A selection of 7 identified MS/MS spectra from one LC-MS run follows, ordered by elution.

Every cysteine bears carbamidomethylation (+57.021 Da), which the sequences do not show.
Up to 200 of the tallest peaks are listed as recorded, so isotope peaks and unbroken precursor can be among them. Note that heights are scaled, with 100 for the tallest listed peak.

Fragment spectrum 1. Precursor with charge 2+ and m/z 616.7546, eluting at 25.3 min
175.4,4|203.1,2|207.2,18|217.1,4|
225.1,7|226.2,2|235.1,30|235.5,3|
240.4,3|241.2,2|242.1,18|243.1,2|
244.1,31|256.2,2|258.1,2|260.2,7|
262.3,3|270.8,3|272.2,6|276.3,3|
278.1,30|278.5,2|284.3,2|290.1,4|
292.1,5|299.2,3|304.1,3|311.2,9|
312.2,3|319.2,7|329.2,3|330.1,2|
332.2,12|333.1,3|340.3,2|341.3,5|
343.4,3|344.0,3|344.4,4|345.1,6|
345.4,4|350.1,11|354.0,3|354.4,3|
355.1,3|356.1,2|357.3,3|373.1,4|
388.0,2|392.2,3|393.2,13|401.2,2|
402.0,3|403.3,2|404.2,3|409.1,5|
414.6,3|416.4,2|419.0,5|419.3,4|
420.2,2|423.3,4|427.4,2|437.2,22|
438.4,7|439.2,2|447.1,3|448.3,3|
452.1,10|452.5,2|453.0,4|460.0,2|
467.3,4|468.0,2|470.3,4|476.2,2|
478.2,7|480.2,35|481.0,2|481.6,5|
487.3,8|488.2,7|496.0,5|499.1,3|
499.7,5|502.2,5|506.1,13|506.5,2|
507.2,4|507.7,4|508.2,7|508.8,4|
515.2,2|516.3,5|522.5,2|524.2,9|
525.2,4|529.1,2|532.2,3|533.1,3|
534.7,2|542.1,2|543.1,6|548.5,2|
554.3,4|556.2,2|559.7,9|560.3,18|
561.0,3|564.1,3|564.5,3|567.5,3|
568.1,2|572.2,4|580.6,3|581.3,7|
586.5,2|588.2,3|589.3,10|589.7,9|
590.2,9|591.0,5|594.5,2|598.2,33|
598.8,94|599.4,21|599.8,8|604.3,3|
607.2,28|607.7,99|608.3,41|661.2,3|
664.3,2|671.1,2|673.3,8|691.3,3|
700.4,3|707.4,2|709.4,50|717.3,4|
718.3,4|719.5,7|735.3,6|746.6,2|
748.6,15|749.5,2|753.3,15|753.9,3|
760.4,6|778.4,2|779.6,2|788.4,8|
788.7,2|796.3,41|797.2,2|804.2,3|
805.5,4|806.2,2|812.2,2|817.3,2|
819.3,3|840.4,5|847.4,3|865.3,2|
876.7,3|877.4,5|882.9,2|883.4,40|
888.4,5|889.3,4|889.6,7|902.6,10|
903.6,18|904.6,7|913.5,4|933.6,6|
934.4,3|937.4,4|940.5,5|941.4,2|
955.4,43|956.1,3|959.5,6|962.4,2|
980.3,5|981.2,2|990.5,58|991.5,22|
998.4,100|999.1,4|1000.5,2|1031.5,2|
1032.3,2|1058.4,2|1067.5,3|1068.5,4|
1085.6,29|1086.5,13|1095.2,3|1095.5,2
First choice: FSDSSTQSDMK [99%]
Neutral mass: 1231.495 Da
Fragment annotation: y2 (278.1), y3 (393.2), y4 (480.2), y5 (608.3), y6 (709.4), y7 (796.3), y8 (883.4), y9 (998.4), y10 (1085.6), b2 (235.1), b3 (350.1), b4 (437.2), b5 (524.2), b7 (753.3), b8 (840.4), b9 (955.4), y6-H2O (691.3), b2-H2O (217.1), b3-H2O (332.2), b6-H2O (607.2), b7-H2O (735.3), b9-H2O (937.4), a2 (207.2), a4 (409.1), parent-H2O^2 (607.7), b4 M+1 (438.4), b5 M+1 (525.2), y7 M+1 (797.2)

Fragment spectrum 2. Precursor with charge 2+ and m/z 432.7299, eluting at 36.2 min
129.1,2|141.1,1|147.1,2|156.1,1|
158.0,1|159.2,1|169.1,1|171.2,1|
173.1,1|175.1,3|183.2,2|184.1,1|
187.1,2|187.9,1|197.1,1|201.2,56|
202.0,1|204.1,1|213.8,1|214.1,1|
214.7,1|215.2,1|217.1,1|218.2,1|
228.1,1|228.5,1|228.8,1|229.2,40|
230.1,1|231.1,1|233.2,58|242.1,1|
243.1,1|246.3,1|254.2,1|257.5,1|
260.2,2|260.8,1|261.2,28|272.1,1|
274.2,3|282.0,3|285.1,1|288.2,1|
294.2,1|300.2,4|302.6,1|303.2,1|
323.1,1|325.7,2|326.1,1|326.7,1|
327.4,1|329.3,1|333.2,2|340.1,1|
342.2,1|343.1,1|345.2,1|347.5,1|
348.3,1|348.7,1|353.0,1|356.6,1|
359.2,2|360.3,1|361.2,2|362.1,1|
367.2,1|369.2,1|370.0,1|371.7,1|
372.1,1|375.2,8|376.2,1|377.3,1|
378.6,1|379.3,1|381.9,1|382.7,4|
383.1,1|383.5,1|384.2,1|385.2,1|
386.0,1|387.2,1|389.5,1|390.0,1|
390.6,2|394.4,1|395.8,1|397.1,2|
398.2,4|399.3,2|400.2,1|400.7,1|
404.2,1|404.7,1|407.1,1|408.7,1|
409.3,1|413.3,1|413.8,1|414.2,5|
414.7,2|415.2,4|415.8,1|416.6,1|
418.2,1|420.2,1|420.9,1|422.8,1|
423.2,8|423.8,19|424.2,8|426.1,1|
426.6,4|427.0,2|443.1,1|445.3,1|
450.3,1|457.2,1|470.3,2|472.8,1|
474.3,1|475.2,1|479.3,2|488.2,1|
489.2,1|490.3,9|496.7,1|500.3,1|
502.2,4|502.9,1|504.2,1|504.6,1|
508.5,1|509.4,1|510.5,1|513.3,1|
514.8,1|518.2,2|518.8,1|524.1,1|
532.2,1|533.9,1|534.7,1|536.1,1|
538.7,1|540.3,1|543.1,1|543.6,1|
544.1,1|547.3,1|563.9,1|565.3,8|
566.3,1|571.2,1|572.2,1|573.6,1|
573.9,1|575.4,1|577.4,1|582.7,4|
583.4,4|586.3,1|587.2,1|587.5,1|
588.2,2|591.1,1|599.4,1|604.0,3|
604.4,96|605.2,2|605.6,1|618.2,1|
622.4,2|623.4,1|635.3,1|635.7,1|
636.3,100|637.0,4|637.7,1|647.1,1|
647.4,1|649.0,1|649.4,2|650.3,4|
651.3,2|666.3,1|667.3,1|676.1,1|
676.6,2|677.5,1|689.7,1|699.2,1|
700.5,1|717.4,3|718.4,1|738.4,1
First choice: FINDTVR [95%]
Neutral mass: 863.445 Da
Fragment annotation: y1 (175.1), y2 (274.2), y5 (604.4), y6 (717.4), y6^2 (359.2), b2 (261.2), a2 (233.2), b3 or y3 (375.2), y4 or b4 (490.3), parent-H2O^2 (423.8), y5 M+1 (605.2), y6 M+1 (718.4)

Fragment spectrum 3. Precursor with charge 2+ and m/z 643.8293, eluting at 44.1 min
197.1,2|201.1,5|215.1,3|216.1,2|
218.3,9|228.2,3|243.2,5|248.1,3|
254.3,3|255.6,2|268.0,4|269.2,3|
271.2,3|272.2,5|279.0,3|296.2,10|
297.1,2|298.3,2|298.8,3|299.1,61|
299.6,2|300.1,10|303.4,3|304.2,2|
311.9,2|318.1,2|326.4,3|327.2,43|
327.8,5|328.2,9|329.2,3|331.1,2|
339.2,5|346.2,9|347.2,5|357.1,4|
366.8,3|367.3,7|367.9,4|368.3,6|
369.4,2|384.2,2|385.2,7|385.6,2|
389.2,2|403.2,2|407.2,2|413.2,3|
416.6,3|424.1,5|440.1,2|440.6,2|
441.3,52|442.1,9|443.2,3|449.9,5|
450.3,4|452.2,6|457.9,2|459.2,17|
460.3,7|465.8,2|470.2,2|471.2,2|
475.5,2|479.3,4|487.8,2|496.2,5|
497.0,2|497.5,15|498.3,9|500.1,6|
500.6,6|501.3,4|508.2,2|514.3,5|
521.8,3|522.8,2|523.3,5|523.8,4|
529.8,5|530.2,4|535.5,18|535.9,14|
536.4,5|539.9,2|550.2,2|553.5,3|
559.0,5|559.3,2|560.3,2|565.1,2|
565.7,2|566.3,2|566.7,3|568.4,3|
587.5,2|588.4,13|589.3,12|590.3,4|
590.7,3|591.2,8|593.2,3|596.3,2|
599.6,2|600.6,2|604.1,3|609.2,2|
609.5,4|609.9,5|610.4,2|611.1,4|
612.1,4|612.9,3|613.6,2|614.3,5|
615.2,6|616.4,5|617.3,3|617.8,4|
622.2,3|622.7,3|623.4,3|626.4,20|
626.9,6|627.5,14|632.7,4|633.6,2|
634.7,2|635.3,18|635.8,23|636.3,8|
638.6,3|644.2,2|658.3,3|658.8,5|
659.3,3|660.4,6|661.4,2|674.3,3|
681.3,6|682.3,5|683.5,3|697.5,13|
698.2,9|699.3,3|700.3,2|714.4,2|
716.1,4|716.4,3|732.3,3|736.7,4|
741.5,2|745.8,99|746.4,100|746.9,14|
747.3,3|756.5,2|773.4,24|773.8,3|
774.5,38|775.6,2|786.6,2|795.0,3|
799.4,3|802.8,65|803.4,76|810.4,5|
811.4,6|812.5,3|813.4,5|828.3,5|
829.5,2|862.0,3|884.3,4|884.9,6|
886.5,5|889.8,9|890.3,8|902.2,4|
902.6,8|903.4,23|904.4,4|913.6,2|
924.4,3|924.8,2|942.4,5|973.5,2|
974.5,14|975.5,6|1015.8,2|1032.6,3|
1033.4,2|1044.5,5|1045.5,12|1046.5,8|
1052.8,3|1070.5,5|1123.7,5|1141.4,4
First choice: ELAAENAELQAK [90%]
Neutral mass: 1285.644 Da
Fragment annotation: y2 (218.3), y3 (346.2), y4 (459.2), y5 (588.4), y7 (773.4), y9 (973.5), y10 (1044.5), b2 (243.2), b4 (385.2), b5 (514.3), b8 (828.3), y4-H2O (441.3), b3-H2O (296.2), b5-H2O (496.2), a2 (215.1), y4-H2O M+1 (442.1), y4 M+1 (460.3), b8 M+1 (829.5)

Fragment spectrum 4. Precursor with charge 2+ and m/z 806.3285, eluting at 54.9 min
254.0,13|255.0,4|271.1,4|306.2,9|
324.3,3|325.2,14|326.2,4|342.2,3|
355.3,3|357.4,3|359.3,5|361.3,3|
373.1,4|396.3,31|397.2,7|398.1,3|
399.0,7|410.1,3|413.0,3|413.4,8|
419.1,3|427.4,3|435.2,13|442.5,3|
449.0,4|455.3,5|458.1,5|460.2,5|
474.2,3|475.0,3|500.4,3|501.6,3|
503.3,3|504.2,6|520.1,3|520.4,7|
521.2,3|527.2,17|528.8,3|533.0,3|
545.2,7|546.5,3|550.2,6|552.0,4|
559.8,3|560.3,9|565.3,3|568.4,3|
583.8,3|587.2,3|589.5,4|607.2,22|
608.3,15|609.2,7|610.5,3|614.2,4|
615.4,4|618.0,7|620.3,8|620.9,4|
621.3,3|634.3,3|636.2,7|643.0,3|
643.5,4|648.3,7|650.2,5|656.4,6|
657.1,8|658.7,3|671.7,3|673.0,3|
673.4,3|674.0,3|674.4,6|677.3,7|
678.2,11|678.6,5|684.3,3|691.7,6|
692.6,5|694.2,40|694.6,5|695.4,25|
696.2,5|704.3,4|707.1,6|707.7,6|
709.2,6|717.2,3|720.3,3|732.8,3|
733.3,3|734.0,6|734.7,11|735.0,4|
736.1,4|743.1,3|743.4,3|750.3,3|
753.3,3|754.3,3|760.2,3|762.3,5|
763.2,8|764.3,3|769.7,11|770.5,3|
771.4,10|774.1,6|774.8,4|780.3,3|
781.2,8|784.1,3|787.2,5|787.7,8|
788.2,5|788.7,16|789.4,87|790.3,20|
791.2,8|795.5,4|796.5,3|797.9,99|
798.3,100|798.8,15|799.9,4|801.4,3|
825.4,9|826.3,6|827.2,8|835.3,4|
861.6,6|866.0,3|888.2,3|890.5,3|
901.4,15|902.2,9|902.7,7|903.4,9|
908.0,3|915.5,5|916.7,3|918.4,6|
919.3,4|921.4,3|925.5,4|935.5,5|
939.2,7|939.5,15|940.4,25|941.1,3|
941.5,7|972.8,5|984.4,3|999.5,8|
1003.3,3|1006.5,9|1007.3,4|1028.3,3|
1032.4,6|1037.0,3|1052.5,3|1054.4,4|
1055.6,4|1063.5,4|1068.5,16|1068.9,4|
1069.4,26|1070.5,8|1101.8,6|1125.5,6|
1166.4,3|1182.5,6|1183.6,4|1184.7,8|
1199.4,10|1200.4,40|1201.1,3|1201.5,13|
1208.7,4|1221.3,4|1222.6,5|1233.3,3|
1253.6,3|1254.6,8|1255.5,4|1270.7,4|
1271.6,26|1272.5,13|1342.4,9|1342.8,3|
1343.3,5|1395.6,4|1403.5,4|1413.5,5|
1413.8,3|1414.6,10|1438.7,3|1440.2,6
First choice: QAAAAMENMSGDEMR [99%]
Neutral mass: 1610.642 Da
Fragment annotation: y2 (306.2), y3 (435.2), y4 (550.2), y5 (607.2), y6 (694.2), y7 (825.4), y8 (939.5), y9 (1068.5), y10 (1199.4), b3 (271.1), b4 (342.2), b9 (918.4), b3-NH3 (254.0), b4-NH3 (325.2), b5-NH3 (396.3), b6-NH3 (527.2), b9-NH3 (901.4), b5-NH3 M+1 (397.2), y7 M+1 (826.3), b9-NH3 M+1 (902.2), b9 M+1 (919.3)

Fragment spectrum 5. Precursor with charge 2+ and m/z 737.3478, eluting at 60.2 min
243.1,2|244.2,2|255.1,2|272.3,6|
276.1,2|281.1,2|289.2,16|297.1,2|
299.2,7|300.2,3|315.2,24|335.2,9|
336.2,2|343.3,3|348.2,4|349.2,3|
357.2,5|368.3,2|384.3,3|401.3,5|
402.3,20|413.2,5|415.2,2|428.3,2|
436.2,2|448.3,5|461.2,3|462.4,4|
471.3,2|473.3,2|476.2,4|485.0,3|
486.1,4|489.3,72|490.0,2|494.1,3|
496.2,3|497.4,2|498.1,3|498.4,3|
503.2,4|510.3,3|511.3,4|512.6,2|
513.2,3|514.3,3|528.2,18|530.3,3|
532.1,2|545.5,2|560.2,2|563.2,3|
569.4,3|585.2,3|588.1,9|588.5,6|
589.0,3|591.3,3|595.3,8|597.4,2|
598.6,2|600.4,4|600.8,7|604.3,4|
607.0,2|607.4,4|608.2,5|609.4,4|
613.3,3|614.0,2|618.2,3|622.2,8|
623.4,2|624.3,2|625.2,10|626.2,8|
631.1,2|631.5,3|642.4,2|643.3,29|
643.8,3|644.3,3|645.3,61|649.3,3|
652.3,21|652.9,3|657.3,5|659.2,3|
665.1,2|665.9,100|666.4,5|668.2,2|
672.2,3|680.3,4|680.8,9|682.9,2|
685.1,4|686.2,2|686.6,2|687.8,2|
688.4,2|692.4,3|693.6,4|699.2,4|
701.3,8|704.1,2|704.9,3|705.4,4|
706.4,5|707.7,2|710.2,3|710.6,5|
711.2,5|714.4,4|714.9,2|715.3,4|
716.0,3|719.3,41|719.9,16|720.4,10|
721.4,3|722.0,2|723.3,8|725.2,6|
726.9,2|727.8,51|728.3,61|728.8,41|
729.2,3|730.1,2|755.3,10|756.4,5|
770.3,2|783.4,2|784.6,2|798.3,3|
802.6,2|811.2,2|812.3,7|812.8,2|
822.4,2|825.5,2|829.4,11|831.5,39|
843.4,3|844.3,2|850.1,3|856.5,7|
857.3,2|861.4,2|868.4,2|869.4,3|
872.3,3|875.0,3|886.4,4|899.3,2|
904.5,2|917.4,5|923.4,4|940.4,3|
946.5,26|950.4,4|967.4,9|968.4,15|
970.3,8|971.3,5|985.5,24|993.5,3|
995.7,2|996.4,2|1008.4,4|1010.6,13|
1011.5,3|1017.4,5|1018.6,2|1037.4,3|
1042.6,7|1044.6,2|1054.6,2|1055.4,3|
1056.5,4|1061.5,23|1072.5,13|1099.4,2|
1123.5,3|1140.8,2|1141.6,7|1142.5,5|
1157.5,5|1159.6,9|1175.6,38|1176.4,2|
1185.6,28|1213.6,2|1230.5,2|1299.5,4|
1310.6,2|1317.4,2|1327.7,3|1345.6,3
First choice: LGQNDDWGVSSPAK [99%]
Neutral mass: 1472.681 Da
Fragment annotation: y3 (315.2), y4 (402.3), y5 (489.3), y7 (645.3), y8 (831.5), y9 (946.5), y10 (1061.5), y11 (1175.6), y12^2 (652.3), y13^2 (680.8), b3 (299.2), b4 (413.2), b5 (528.2), b6 (643.3), b7 (829.4), b8 (886.4), b9 (985.5), b10 (1072.5), b11 (1159.6), b13 (1327.7), y4-H2O (384.3), y11-H2O (1157.5), b5-NH3 (511.3), b6-H2O (625.2), b7-NH3 (812.3), b8-H2O (868.4), b8-NH3 (869.4), b9-H2O (967.4), b9-NH3 (968.4), b11-H2O (1141.6), b13-NH3 (1310.6), parent-H2O^2 (728.3), y11 M+1 (1176.4)

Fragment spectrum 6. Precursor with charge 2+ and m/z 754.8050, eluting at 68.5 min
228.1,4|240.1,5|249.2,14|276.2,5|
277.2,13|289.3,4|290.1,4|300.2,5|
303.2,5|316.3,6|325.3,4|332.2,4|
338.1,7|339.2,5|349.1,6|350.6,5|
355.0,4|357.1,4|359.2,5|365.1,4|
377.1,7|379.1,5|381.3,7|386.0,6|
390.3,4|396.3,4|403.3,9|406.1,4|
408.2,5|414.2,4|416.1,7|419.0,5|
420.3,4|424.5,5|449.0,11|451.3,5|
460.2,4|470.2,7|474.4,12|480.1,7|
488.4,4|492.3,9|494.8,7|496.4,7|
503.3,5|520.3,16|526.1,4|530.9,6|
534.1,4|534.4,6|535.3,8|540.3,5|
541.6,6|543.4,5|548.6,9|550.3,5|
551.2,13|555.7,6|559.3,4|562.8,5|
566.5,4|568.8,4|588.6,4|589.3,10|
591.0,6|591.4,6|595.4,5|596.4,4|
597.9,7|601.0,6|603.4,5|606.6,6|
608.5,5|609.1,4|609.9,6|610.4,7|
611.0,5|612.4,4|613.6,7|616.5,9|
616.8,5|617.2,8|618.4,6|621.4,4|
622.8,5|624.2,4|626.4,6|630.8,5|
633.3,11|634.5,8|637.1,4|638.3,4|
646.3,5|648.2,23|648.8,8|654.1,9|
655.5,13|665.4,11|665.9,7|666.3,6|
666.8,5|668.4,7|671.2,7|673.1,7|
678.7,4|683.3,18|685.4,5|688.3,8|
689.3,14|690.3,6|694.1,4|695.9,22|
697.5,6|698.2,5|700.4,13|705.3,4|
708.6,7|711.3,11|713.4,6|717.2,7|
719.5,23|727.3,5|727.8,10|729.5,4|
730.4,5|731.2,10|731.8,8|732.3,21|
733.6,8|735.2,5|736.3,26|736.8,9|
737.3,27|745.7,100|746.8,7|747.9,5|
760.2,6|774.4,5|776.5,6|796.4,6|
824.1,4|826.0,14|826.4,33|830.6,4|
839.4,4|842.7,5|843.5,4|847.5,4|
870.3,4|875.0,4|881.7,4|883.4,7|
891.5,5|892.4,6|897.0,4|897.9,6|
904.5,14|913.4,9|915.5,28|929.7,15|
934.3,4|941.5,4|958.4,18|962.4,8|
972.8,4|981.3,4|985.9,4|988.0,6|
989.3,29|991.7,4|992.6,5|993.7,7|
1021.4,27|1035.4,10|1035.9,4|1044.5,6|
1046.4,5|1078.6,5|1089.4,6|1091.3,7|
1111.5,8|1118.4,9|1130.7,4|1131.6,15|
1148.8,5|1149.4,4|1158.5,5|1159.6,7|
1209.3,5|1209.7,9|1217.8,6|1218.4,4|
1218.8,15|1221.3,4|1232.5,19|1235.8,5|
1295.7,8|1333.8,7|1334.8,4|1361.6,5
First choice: YLNEYCDDFNR [99%]
Neutral mass: 1507.595 Da
Fragment annotation: y2 (289.3), y4 (551.2), y6 (826.4), y7 (989.3), y8 (1118.4), y9 (1232.5), b2 (277.2), b4 (520.3), b5 (683.3), b7 (958.4), b4-NH3 (503.3), b5-H2O (665.4), a2 (249.2), a4 (492.3), parent-H2O^2 (745.7)

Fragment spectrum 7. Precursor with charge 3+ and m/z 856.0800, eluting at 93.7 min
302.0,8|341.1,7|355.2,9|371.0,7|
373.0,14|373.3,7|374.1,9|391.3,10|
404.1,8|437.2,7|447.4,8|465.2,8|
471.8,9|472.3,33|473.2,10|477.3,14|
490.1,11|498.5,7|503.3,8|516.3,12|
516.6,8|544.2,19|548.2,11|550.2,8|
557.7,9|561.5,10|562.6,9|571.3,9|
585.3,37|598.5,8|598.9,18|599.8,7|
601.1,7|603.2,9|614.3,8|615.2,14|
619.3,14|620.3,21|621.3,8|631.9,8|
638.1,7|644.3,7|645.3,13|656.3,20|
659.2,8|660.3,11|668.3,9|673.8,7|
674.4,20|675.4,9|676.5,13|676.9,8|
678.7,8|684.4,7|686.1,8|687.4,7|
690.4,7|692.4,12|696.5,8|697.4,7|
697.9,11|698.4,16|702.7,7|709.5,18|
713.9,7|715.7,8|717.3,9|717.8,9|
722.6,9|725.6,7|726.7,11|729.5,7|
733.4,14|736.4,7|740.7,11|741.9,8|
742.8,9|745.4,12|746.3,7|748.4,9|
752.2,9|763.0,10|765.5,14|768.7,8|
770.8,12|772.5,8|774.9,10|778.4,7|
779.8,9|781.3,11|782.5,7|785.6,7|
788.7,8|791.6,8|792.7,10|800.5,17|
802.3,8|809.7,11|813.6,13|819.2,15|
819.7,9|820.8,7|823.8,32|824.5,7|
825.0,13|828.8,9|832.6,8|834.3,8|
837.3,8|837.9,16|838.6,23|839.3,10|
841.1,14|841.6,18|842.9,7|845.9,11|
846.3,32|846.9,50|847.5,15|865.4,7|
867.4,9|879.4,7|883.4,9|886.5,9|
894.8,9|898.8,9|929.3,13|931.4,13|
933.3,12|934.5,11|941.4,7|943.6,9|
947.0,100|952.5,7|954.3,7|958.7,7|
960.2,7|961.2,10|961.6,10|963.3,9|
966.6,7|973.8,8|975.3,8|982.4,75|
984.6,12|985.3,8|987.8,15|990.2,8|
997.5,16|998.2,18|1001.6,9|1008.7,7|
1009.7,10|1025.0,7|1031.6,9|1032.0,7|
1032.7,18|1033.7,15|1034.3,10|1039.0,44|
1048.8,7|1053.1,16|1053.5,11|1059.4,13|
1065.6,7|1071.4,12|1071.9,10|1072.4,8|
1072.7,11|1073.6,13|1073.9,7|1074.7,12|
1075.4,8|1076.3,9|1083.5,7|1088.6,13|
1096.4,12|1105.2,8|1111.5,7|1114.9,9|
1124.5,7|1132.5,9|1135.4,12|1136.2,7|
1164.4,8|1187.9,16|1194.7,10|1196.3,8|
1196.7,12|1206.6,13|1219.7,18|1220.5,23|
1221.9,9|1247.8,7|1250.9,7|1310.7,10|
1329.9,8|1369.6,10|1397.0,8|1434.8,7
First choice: ETCVLAPDCHGLVLDQLEGNAVR [99%]
Neutral mass: 2565.218 Da
Fragment annotation: y5 (516.3), y6 (645.3), y9 (1001.6), y13^2 (692.4), y17^2 (947.0), y18^2 (982.4), y19^2 (1039.0), y20^2 (1088.6), b3 (391.3), b4 (490.1), b5 (603.2), b6 (674.4), b17^2 (961.6), b20^2 (1111.5), b4-H2O (472.3), b5-H2O (585.3), y15^2 or b15^2 (841.1), y8 or b8 (886.5), b4-H2O M+1 (473.2), b6 M+1 (675.4)

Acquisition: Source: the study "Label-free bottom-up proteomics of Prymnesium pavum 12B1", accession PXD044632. The sample is from Prymnesium parvum. Sample conditions: strain: 12B1; material: lyophilized cell pellet; extract: tryptic peptides (urea/SDS lysate). Protease: trypsin. Spectra were acquired by CID fragmentation; the instrument was Orbitrap Fusion. Fragment tolerance: 0.5 m/z.